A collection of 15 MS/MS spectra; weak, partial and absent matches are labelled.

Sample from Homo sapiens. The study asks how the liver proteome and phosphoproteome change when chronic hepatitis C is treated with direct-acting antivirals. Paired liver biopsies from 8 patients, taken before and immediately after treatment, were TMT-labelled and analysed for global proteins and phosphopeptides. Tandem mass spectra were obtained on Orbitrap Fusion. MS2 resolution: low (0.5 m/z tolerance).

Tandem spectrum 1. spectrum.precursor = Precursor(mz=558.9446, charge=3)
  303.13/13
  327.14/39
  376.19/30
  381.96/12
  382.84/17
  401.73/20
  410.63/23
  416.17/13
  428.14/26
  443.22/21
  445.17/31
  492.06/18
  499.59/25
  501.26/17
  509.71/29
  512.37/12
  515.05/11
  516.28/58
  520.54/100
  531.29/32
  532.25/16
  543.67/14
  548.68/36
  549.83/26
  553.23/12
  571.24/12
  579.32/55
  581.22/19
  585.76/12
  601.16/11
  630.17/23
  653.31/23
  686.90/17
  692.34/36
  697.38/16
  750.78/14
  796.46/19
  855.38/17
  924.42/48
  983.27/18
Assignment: (+229.16)-SNS(+79.97)AWQIYLQR - 0.75 or (+229.16)-S(+79.97)NSAWQIYLQR - 0.25
Neutral mass: 1673.812 Da
Peak assignments for the leading candidate:
579.32 → y4
548.68 → b7 2+
692.34 → y5
428.14 → b5 2+
630.17 → b8 2+
410.63 → y6 2+
443.22 → b6-H3PO4 2+
581.22 → b8-H3PO4 2+ or b3-NH3
492.06 → b6 2+
983.27 → b6
686.90 → b9 2+
855.38 → b5
750.78 → b10 2+
303.13 → y2
416.17 → y3
553.23 → p-H2O 3+
571.24 → b4-H3PO4

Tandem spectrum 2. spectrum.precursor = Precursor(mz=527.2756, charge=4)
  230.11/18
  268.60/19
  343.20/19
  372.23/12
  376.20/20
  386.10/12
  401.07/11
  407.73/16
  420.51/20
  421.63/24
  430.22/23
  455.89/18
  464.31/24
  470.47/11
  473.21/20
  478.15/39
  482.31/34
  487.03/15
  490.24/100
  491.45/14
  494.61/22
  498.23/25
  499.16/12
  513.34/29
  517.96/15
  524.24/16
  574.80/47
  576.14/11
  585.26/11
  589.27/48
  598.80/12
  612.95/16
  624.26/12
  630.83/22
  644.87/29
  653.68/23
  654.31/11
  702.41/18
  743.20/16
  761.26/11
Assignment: (+229.16)-LS(+79.97)SM(+15.99)DVTHAHLVNK(+229.16) - 0.55 or (+229.16)-LSS(+79.97)M(+15.99)DVTHAHLVNK(+229.16) - 0.45
Neutral mass: 2105.073 Da
Peak assignments for the leading candidate:
490.24 → y2
589.27 → y3
574.80 → y8 2+
482.31 → a2
376.20 → y1
473.21 → y2-NH3
343.20 → b1
702.41 → y4
455.89 → y6 2+
524.24 → y7 2+
624.26 → y9 2+
598.80 → b8 2+
585.26 → b9-H3PO4 2+
761.26 → b5-H3PO4

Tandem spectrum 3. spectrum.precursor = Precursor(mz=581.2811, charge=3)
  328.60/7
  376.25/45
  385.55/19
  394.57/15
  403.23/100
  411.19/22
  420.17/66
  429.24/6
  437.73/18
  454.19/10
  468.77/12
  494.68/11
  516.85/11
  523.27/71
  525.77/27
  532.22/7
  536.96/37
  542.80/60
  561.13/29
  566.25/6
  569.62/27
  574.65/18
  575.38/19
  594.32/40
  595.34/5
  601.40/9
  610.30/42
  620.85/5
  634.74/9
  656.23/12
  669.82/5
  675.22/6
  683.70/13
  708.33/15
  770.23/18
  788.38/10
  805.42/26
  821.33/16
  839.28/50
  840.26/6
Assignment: (+229.16)-SHSDNS(+79.97)PNAFK(+229.16) - 0.99
Neutral mass: 1740.821 Da
Peak assignments:
403.23 → y5 2+
523.27 → y2
420.17 → b6-H3PO4 2+
839.28 → b6-H3PO4
376.25 → y1
610.30 → b9 2+
594.32 → y3
561.13 → b9-H3PO4 2+
525.77 → b8-H3PO4 2+
805.42 → y5
385.55 → b5 2+
770.23 → b5
574.65 → b8 2+
437.73 → y6-H3PO4 2+
708.33 → y4
683.70 → b10 2+
656.23 → b4
468.77 → b7-H3PO4 2+
494.68 → y7-H3PO4 2+
454.19 → b2
788.38 → y5-NH3
601.40 → y8 2+ or b9-H2O 2+
634.74 → b10-H3PO4 2+
328.60 → b4 2+
840.26 → b6-H3PO4 M+1
595.34 → y3 M+1

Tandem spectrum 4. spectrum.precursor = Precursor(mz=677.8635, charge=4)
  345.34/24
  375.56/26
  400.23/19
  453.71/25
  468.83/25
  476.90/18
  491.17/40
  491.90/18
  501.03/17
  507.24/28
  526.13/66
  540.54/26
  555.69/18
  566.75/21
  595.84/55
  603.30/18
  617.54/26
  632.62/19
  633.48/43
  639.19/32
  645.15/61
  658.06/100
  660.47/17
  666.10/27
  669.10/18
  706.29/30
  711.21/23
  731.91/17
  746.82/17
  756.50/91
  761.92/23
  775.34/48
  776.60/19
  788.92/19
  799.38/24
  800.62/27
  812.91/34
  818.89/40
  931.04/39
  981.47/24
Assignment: unidentified
Neutral mass: 2707.425 Da

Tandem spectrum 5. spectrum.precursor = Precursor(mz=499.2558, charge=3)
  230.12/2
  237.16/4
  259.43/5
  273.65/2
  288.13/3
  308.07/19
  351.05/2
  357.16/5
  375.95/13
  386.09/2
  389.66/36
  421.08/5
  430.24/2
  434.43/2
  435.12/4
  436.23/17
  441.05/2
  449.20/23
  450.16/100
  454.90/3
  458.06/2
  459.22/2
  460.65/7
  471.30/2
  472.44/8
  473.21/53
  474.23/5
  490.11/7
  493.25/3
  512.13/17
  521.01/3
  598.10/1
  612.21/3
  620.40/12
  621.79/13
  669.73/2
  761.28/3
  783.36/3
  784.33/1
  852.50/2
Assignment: (+229.16)-RC(+57.02)S(+79.97)YFPK(+229.16) - 0.99
Neutral mass: 1494.746 Da
Peak assignments:
473.21 → y2
389.66 → b4-H3PO4 2+
308.07 → b3-H3PO4 2+
512.13 → b5 2+ or b6-H3PO4 2+
375.95 → y1
620.40 → y3
357.16 → b3 2+
474.23 → y2 M+1
237.16 → y2 2+
783.36 → y4
493.25 → p-H2O 3+
273.65 → b2 2+
784.33 → y4 M+1

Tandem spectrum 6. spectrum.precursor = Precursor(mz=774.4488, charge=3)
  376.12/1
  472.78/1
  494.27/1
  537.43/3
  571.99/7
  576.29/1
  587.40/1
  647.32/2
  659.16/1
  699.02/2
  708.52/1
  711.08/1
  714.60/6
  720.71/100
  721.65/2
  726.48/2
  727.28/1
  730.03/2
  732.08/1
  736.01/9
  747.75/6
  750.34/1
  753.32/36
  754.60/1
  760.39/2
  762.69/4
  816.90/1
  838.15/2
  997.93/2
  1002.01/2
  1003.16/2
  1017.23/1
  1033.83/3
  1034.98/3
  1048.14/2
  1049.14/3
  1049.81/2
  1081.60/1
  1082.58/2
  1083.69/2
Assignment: unassigned
Neutral mass: 2320.325 Da

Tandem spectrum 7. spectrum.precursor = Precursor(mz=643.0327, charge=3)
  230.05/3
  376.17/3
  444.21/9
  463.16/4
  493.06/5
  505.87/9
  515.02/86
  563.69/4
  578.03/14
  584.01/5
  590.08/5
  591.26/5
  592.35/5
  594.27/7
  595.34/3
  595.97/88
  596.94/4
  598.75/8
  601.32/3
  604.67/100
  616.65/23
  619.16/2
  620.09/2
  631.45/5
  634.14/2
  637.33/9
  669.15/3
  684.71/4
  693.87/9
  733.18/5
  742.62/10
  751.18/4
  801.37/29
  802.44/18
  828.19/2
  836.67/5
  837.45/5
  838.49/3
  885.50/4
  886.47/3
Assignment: (+229.16)-VDGK(+229.16)TS(+79.97)PIQSK(+229.16) - 0.95
Neutral mass: 1926.076 Da
Peak assignments:
515.02 → b6-H3PO4 2+
801.37 → y5
802.44 → y5 M+1
742.62 → y9 2+
444.21 → b2
637.33 → p-H2O 3+
693.87 → y9-H3PO4 2+
463.16 → y2
376.17 → y1

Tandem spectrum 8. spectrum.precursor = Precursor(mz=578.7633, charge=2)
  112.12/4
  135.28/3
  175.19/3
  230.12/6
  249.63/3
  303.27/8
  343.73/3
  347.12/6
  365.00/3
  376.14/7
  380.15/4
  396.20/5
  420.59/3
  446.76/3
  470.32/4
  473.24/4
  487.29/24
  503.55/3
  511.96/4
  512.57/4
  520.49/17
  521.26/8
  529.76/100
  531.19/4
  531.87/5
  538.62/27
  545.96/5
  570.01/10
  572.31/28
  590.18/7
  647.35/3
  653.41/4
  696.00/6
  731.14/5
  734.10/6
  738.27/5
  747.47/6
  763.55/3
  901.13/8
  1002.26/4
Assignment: (+229.16)-SEGS(+79.97)PSQR - 0.95
Neutral mass: 1155.512 Da
Peak assignments:
529.76 → p-H3PO4 2+
572.31 → b4-H3PO4
487.29 → y4
570.01 → p-H2O 2+
303.27 → y2
470.32 → y4-NH3
175.19 → y1

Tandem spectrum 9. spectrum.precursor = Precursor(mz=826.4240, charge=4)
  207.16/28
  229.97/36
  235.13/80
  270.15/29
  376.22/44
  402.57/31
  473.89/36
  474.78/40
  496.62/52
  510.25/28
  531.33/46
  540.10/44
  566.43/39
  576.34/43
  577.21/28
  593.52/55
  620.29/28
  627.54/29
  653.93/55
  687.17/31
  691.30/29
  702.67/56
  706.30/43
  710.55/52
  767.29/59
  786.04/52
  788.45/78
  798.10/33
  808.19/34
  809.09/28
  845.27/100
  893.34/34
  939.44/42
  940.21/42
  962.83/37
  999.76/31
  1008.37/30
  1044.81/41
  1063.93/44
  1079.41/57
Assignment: (+229.16)-NRHS(+79.97)LEISSALNM(+15.99)FNIAPHGPDISK(+229.16) - 0.98
Neutral mass: 3301.667 Da
Peak assignments:
788.45 → y5
767.29 → b12-H3PO4 2+
653.93 → b10-H3PO4 2+
710.55 → b11-H3PO4 2+
531.33 → b7-H3PO4 2+
376.22 → y1
576.34 → y3
706.30 → b4-H3PO4
474.78 → b6-H3PO4 2+
893.34 → y14 2+
402.57 → b4 2+
691.30 → y4
620.29 → b3-NH3

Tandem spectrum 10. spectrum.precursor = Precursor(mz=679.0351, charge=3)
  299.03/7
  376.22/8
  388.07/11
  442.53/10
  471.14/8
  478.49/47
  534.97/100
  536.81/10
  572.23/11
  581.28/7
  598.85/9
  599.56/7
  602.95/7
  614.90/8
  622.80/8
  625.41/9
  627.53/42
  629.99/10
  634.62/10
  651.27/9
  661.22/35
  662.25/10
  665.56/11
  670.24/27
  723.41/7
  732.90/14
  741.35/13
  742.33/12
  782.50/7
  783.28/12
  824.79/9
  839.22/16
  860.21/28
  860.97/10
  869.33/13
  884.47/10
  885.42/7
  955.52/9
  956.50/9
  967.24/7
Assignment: no peptide assigned
Neutral mass: 2034.083 Da

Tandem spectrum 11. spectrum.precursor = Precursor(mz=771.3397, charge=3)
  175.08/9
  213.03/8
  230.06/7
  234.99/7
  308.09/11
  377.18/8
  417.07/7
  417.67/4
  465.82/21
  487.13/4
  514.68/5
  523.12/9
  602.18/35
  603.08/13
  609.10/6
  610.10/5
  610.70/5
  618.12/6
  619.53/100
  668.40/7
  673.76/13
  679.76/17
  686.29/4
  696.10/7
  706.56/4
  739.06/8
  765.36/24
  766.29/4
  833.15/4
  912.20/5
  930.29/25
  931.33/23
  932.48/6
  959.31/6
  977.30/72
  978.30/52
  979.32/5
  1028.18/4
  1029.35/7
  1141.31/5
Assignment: (+229.16)-GAEDYPDPPIPHSYS(+79.97)SDR - 0.60 or (+229.16)-GAEDYPDPPIPHS(+79.97)YSSDR - 0.20 or (+229.16)-GAEDYPDPPIPHSYSS(+79.97)DR - 0.15
Neutral mass: 2310.997 Da
Peak assignments for the leading candidate:
619.53 → y11-H3PO4 2+ or y10 2+
977.30 → b7
978.30 → b7 M+1
602.18 → b4
930.29 → y8-H3PO4
765.36 → b5
931.33 → y7
465.82 → y8-H3PO4 2+
603.08 → b4 M+1
175.08 → y1
739.06 → p-H3PO4 3+
377.18 → y3
417.07 → y7-H3PO4 2+
668.40 → y11 2+
932.48 → y7 M+1
514.68 → y8 2+
610.70 → y10-H2O 2+
1141.31 → y9
766.29 → b5 M+1
487.13 → b3

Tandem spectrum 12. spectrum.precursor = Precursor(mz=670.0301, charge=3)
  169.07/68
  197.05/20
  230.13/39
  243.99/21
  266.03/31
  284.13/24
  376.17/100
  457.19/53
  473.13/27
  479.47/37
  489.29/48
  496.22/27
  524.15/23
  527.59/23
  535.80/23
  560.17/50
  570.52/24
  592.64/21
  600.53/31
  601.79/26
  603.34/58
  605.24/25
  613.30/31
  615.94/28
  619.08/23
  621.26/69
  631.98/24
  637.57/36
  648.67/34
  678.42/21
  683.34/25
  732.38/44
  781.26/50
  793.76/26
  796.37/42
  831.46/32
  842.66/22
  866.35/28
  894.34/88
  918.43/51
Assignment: (+229.16)-ASS(+79.97)PELPVSVENIK(+229.16) - 0.80 or (+229.16)-AS(+79.97)SPELPVSVENIK(+229.16) - 0.20
Neutral mass: 2007.068 Da
Peak assignments for the leading candidate:
376.17 → y1
894.34 → b6
603.34 → y3
457.19 → b3-H3PO4
918.43 → y6
781.26 → b5
489.29 → y2
732.38 → y4
796.37 → b6-H3PO4
637.57 → p-H3PO4 3+
831.46 → y5
866.35 → a6
496.22 → b7 2+
683.34 → b5-H3PO4

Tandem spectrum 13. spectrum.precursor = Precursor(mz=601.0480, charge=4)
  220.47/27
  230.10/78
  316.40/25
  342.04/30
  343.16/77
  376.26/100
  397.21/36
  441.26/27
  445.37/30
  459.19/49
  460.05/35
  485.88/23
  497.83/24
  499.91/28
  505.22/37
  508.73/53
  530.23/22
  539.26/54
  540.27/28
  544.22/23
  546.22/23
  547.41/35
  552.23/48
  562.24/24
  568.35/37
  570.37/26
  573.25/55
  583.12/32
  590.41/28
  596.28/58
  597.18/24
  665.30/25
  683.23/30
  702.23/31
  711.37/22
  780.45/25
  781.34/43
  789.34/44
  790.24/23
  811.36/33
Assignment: (+229.16)-LPVGSQC(+57.02)SVDLESAS(+79.97)GEK(+229.16) - 0.85 or (+229.16)-LPVGSQC(+57.02)SVDLES(+79.97)ASGEK(+229.16) - 0.10
Neutral mass: 2400.163 Da
Peak assignments for the leading candidate:
376.26 → y1
343.16 → b1
596.28 → b4
539.26 → b3
508.73 → y7 2+
789.34 → y6-H3PO4
505.22 → y2
811.36 → b6
702.23 → y5-H3PO4
683.23 → b5
570.37 → b9-H2O 2+
665.30 → b5-H2O
562.24 → y3
597.18 → b4 M+1
790.24 → y6-H3PO4 M+1
544.22 → y3-H2O

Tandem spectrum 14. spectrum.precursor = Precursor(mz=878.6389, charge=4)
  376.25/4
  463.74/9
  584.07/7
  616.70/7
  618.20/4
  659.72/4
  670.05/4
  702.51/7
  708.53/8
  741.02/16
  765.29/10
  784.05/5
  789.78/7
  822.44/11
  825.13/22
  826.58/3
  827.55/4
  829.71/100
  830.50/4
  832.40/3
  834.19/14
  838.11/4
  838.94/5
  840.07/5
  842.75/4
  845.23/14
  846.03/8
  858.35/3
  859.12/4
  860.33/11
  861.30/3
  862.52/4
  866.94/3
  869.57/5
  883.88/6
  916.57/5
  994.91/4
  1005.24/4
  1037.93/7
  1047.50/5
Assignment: no confident match
Neutral mass: 3510.526 Da

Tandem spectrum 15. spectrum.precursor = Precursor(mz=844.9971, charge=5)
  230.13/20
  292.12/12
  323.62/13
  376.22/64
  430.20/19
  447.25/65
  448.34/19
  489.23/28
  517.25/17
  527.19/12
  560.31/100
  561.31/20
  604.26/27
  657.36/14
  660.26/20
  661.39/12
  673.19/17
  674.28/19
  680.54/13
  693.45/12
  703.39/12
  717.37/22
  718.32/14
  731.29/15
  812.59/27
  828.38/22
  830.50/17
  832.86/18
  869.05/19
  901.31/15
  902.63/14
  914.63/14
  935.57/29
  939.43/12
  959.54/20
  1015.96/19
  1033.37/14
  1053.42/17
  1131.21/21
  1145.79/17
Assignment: unassigned
Neutral mass: 4219.949 Da